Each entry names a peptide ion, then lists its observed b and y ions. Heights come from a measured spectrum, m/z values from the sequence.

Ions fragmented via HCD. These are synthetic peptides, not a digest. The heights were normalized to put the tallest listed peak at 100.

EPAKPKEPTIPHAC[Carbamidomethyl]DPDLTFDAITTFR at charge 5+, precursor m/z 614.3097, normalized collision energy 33
175.119	10	y1
227.103	2	b2
262.645	1	y4^2+
298.140	1	b3
319.187	3	y5^2+
322.187	8	y2
423.235	22	y3
426.235	3	b4
485.753	1	y8^2+
524.283	100	y4
557.943	2	b15^3+
592.819	2	y10^2+
628.637	7	b17^3+
637.367	33	y5
698.883	1	b13^2+
700.014	2	b19^3+
708.404	26	y6
780.425	2	b7
823.431	25	y7
836.412	6	b15^2+
942.451	17	b17^2+
970.499	7	y8
998.993	7	b18^2+
1049.517	2	b19^2+
1071.547	1	y9
1091.609	3	b10

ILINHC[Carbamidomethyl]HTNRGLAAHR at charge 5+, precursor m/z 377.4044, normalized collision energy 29
156.593	2	y2^2+
175.119	53	y1
227.175	8	b2
284.172	3	y5^2+
312.178	9	y2
383.215	12	y3
390.733	3	y7^2+
431.551	11	y11^3+
447.754	14	y8^2+
454.252	14	y4
477.237	43	y12^3+
498.278	35	y9^2+
515.252	46	y13^3+
552.946	11	y14^3+
566.808	53	y10^2+
624.358	15	y6
646.823	100	y11^2+
715.353	20	y12^2+
772.374	2	y13^2+

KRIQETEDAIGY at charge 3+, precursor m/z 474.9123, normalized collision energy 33
182.081	100	y1
239.103	65	y2
285.203	2	b2
328.198	2	b5^2+
378.722	3	b6^2+
398.287	1	b3
443.243	7	b7^2+
500.757	44	b8^2+
526.346	8	b4
536.275	17	b9^2+
621.328	3	b11^2+
655.389	9	b5
756.436	3	b6
885.479	6	b7
1000.506	28	b8
1071.543	29	b9

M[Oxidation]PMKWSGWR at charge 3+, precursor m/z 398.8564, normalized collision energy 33
175.119	64	y1
245.095	3	b2
253.130	5	y4^2+
361.198	23	y2
410.217	7	y6^2+
418.220	74	y3
475.737	3	y7^2+
505.252	100	y4
524.263	4	y8^2+
691.331	47	y5
819.426	21	y6
950.466	7	y7